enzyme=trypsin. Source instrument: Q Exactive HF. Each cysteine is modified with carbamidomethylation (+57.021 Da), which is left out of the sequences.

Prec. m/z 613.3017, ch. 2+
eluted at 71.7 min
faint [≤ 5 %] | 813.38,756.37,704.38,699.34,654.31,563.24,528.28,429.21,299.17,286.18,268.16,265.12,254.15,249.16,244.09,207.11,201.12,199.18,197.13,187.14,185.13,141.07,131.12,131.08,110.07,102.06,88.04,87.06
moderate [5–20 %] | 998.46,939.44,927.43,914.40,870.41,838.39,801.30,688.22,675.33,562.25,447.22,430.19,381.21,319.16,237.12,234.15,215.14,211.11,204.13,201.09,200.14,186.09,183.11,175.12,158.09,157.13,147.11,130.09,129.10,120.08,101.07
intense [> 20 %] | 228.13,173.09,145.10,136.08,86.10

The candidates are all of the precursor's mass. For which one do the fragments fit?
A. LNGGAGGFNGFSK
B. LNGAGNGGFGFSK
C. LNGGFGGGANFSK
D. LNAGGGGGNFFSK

D
A count of matched b and y ions gives 8 for A, 8 for B, 5 for C and 12 for D.

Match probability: 99%
Ions assigned: Imm-L/I (86.10), Imm-N (87.06), Imm-F (120.08), y1-H2O (129.10), y1-NH3 (130.09), y1 (147.11), internal AGG (186.09), a2 (200.14), b2-NH3 (211.11), b2 (228.13), y2 (234.15), b3 (299.17), y3 (381.21), y4 (528.28), y6 (699.34), y7 (756.37), y8 (813.38), y9 (870.41), y10 (927.43), y11 (998.46)
Looks chimeric with: TALTYLDQDGK [z=2] - b2 (173.09), y2 (204.13), b3 (286.18), y4 (447.22), y5 (562.25), y6 (675.33), y7 (838.39), y8 (939.44)